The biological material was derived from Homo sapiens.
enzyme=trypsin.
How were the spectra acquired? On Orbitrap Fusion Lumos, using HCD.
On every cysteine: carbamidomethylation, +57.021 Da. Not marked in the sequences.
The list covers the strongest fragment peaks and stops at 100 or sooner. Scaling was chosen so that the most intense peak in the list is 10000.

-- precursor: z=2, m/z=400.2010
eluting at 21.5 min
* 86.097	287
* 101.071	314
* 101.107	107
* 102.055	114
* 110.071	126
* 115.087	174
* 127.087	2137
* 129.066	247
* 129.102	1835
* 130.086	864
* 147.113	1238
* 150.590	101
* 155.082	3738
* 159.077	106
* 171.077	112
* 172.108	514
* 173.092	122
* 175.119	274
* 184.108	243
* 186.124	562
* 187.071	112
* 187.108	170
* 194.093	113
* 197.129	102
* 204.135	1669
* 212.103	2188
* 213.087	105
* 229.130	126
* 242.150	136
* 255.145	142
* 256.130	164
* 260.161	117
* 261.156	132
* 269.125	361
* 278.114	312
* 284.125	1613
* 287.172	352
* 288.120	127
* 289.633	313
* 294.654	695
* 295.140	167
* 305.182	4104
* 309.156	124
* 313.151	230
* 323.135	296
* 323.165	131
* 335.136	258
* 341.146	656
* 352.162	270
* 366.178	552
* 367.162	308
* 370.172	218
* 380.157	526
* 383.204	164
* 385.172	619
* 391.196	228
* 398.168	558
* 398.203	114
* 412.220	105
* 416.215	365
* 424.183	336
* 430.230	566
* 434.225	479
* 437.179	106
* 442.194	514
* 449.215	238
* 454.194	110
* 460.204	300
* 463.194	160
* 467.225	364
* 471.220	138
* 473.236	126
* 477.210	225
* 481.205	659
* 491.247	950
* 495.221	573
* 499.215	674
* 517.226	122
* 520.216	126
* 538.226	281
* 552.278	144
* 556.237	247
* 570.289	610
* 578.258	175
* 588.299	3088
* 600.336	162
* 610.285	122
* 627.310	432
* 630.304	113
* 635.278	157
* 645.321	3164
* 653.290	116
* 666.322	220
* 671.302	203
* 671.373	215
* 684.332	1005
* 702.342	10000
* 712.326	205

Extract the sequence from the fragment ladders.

Neutral precursor mass: 798.387 Da, from m/z 400.2010 at charge 2+.

From the C-terminus, the y series, with water plus one proton (19.018) as its origin:
y1 147.113: +128.095 = K
y2 204.135: +57.022 = G
y3 305.182: +101.047 = T
y4 434.225: +129.043 = E
y5 491.247: +57.022 = G
y6 588.299: +97.052 = P
y7 645.321: +57.022 = G
y8 702.342: +57.021 = G
From the final y ion to the whole peptide (MH+): 97.05 = P

b series, reading in from the N-terminus, initial value a proton (1.007):
b2 155.082: +154.075 = a gap that may be G + P (this step gives no order)
b3 212.103: +57.021 = G
b4 309.156: +97.053 = P
b5 366.178: +57.022 = G
b6 495.221: +129.043 = E
b8 653.290: +158.069 = a gap that may be A + S, or G + T (this step gives no order)
Subtract the last b ion from the whole peptide (MH+, less water): 128.09 = K

The match is the peptide PGGPGETGK. Its calculated mass is 798.387 Da.

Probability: 0.99
Interpreted peaks:
  101.107 imm. K
  102.055 imm. E
  127.087 a2
  129.102 y1-H2O
  130.086 y1-NH3
  147.113 y1
  155.082 b2
  159.077 int(TG)
  184.108 a3
  186.124 y2-H2O
  187.071 int(GE)
  187.108 y2-NH3
  194.093 b3-H2O
  204.135 y2
  212.103 b3
  269.125 int(GGPG)
  284.125 int(PGE)
  287.172 y3-H2O
  288.120 int(GET)
  294.654 y6 2+
  305.182 y3
  309.156 b4
  323.165 y7 2+
  341.146 int(GPGE)
  366.178 b5
  385.172 int(PGET)
  391.196 precursor-H2O 2+
  416.215 y4-H2O
  434.225 y4
  442.194 int(PGETG)
  467.225 a6
  473.236 y5-H2O
  477.210 b6-H2O
  491.247 y5
  495.221 b6
  570.289 y6-H2O
  578.258 b7-H2O
  588.299 y6
  627.310 y7-H2O
  635.278 b8-H2O
  645.321 y7
  653.290 b8
  684.332 y8-H2O
  702.342 y8